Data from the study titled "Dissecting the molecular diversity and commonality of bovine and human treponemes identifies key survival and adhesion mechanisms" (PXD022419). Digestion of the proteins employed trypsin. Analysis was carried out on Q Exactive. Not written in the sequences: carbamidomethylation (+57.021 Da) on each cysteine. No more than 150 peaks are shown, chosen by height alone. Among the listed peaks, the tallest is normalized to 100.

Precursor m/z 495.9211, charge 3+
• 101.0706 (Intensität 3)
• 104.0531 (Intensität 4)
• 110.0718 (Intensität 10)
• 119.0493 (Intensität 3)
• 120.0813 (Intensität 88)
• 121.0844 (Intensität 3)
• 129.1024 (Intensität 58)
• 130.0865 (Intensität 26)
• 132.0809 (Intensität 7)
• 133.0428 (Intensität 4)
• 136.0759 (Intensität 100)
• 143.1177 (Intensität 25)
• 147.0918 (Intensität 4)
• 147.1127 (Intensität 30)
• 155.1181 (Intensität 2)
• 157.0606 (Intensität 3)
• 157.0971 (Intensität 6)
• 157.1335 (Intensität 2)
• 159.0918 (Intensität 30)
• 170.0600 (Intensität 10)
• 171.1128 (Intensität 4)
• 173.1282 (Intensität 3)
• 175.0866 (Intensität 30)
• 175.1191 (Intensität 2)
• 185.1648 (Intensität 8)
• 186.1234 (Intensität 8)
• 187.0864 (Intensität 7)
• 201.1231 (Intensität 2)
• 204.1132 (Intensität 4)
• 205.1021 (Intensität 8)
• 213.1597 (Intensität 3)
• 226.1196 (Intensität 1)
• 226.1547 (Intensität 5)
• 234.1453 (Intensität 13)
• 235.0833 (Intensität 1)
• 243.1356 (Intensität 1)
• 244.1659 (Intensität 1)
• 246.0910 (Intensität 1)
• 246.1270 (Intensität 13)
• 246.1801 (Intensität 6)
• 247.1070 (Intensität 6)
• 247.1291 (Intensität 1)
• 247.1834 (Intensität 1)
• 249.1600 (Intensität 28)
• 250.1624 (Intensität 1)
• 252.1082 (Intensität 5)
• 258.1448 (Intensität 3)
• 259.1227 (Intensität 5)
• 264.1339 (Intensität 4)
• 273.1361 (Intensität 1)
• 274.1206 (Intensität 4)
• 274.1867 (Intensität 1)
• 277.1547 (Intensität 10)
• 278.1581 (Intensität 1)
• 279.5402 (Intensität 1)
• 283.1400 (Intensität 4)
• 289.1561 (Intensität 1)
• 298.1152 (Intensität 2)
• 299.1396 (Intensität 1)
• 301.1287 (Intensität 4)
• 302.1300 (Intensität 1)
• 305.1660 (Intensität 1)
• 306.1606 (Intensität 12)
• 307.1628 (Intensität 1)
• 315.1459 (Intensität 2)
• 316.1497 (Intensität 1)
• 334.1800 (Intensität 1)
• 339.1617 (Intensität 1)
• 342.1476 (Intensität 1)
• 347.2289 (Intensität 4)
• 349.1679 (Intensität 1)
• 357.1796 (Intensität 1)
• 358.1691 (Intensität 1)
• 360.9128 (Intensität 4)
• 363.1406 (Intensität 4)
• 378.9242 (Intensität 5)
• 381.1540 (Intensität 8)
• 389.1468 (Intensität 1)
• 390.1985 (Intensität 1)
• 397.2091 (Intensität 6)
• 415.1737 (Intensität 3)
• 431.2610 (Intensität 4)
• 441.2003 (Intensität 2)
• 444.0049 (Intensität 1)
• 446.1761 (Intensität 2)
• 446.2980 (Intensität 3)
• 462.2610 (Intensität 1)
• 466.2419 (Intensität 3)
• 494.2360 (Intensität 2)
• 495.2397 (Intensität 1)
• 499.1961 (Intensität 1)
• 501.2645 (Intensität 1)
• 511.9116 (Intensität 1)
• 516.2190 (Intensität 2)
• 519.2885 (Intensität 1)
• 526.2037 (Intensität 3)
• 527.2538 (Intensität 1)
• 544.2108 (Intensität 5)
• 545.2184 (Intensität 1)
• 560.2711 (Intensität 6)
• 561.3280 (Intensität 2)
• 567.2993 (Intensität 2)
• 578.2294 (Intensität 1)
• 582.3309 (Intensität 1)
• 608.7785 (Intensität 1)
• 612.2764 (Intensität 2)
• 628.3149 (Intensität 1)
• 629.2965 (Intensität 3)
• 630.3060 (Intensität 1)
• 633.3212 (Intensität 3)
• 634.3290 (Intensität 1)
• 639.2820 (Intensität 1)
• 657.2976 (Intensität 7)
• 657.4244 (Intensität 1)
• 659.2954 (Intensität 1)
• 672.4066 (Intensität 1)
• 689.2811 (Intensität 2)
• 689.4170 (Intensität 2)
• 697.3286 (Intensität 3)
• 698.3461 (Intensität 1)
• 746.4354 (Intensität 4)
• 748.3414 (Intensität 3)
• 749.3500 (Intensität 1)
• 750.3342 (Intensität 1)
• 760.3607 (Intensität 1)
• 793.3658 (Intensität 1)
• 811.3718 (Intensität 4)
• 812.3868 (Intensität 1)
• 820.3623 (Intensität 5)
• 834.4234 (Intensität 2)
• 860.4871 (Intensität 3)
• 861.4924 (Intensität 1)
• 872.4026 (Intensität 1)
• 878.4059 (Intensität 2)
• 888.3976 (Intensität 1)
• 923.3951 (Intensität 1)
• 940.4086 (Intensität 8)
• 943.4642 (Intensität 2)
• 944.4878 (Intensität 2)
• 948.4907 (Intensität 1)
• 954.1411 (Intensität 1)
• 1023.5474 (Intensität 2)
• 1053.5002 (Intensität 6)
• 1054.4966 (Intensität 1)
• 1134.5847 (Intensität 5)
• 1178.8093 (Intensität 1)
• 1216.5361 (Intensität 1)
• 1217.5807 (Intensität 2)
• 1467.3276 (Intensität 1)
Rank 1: VGIYLENHYYSK (fairly high)
PTMs: none
Molecular formula: C70H100N16O20
Theoretical neutral mass: 1484.7300 Da
Bonds covered: 10 of 11
Observed mass: 1484.741 Da
Annotated peaks:
m/z 110.07: imm(H)
m/z 129.10: a2+
m/z 130.09: y1-NH3+
m/z 136.08: imm(Y)
m/z 147.11: y1+
m/z 157.10: b2+
m/z 234.15: y2+
m/z 349.17: y5++
m/z 357.18: internal LEN
m/z 363.14: internal ENH-H2O
m/z 381.15: internal ENH
m/z 397.21: y3+
m/z 415.17: internal NHY
m/z 494.24: internal LENH
m/z 495.24: internal LENH M+1
m/z 527.25: y8++
m/z 544.21: internal ENHY
m/z 545.22: internal ENHY M+1
m/z 560.27: y4+
m/z 608.78: y9++
m/z 697.33: y5+
m/z 793.37: y6-H2O+
m/z 811.37: y6+
m/z 923.40: y7-NH3+
m/z 940.41: y7+
m/z 1053.50: y8+
m/z 1054.50: y8+ M+1
Probably mixed in: FWQYNGKDVTVK/3 at m/z 495.59, with y2+ 246.18, y3+ 347.23, y4+ 446.30, y5+ 561.33, y6+ 689.42, y7+ 746.44, y8+ 860.49, y9+ 1023.55